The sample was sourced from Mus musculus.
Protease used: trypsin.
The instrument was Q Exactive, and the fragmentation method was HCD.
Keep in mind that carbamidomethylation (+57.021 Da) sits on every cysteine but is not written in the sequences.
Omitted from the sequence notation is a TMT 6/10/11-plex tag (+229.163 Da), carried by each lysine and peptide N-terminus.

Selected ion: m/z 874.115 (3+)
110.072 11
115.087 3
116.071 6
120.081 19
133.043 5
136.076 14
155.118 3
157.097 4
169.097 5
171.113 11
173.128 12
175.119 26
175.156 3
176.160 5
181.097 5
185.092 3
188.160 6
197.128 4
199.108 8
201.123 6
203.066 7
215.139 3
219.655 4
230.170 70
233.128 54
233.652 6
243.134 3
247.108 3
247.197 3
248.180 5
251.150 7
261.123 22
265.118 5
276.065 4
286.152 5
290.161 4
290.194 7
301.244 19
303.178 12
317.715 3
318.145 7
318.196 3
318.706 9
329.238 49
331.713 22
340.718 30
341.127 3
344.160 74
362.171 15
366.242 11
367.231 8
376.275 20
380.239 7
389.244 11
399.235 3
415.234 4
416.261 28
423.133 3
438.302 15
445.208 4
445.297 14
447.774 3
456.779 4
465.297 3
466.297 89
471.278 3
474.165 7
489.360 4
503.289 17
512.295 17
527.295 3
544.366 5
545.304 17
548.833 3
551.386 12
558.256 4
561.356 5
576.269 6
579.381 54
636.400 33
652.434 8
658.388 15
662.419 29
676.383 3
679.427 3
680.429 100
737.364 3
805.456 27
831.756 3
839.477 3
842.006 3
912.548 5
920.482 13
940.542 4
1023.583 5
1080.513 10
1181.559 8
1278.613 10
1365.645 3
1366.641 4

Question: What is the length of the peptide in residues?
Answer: It contains 20 residues.

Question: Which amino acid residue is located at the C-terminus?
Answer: Arginine, R.

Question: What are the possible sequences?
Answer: VHLTPYTVDSPTCDFLELQR
Reliability: 0.99

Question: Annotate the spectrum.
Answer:
- b4, 680.429
- b2, 466.297
- internal-TPY-H2O, 344.160
- tag ion, 230.170
- internal-PY-CO, 233.128
- b3, 579.381
- b1, 329.238
- b4++, 340.718
- b4-H2O, 662.419
- y3, 416.261
- y6, 805.456
- y1, 175.119
- b4-H2O++, 331.713
- internal-PY, 261.123
- Imm-F, 120.081
- a1, 301.244
- y4, 545.304
- b7-H2O++, 512.295
- internal-FLEL, 503.289
- a2, 438.302
- internal-TPY, 362.171
- y5, 658.388
- Imm-Y, 136.076
- y7, 920.482
- internal-TV-CO, 173.128
- y2, 303.178
- a3, 551.386
- internal-TP-CO, 171.113
- Imm-H, 110.072
- b5++, 389.244
- y10, 1278.613
- y8, 1080.513
- a4, 652.434
- y9, 1181.559
- internal-TP, 199.108
- internal-HL, 251.150
- internal-DS, 203.066
- b5-H2O++, 380.239
- b3++, 290.194
- internal-PTCD, 474.165
- internal-TV, 201.123
- b2++, 233.652
- internal-PYTVD, 576.269
- internal-TP-H2O, 181.097
- y2-NH3, 286.152
- internal-YT, 265.118
- a6, 912.548
- Imm-C(cam), 133.043
- b7-H2O, 1023.583
- internal-CD, 276.065
- y11 isotope, 1366.641
- internal-SP-CO, 157.097
- internal-LT-H2O, 197.128
- b6, 940.542
- y11, 1365.645
- internal-LE, 243.134
- internal-SP, 185.092
- y4-H2O, 527.295
- internal-CDF, 423.133
- internal-LT, 215.139
- y3-NH3, 399.235
- internal-YT-H2O, 247.108

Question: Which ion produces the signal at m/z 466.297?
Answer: The peak at m/z 466.297 belongs to b2, i.e. the first 2 residues (VH), charge 1+.

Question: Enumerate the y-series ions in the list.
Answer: y1, y2, y3, y4, y5, y6, y7, y8, y9, y10 and y11.